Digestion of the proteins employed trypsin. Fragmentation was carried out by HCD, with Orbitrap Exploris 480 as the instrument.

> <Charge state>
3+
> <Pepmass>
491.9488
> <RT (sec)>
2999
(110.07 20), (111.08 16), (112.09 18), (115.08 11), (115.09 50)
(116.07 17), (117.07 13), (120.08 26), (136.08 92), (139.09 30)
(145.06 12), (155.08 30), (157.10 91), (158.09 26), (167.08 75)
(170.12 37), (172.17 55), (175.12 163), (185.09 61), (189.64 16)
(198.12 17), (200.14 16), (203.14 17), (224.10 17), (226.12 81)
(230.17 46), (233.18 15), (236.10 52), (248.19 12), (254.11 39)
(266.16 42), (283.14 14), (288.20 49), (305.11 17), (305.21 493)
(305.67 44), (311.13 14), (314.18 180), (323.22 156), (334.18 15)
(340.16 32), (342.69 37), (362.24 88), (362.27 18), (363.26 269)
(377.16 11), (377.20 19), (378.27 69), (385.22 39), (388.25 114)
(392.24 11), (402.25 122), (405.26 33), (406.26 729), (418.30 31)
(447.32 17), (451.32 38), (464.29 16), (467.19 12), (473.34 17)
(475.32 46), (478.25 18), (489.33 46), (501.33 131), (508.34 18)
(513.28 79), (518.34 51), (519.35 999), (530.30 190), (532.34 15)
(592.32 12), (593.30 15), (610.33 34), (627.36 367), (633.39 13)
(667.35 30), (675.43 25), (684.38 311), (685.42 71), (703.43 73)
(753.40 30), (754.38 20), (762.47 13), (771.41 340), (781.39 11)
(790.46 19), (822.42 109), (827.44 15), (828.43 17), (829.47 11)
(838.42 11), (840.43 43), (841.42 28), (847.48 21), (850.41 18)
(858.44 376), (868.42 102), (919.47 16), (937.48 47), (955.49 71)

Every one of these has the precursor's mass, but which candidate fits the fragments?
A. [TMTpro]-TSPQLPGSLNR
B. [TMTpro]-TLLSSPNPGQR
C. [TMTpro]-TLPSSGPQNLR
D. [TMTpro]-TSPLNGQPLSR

The peptide is [TMTpro]-TLPSSGPQNLR (C). How many b and y ions does each candidate match? 3 for A, 5 for B, 17 for C and 4 for D.

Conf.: confident
Fragment annotation:
175.12	y1 +R
288.20	y2 +L
402.25	y3 +N
530.30	y4 +Q
627.36	y5 +P
314.18	y5++
684.38	y6 +G
342.69	y6++
771.41	y7 +S
858.44	y8 +S
955.49	y9 +P
478.25	y9++
406.26	b1 +[TMTpro]-T
519.35	b2 +L
703.43	b4 +PS
790.46	b5 +S
847.48	b6 +G
158.09	y1-NH3
385.22	y3-NH3
513.28	y4-NH3
610.33	y5-NH3
305.67	y5-NH3++
667.35	y6-NH3
334.18	y6-NH3++
753.40	y7-H2O
754.38	y7-NH3
377.20	y7-H2O++
840.43	y8-H2O
841.42	y8-NH3
937.48	y9-H2O
501.33	b2-H2O
685.42	b4-H2O
829.47	b6-H2O
378.27	a1
675.43	a4
762.47	a5
117.07	SG-CO internal
145.06	SG internal
155.08	GP internal
157.10	PS-CO internal
167.08	PS-H2O internal
185.09	PS internal
198.12	PQ-CO internal
226.12	PQ internal
283.14	GPQ internal
340.16	PQN internal
112.09	immonium R-NH3
305.21	intact tag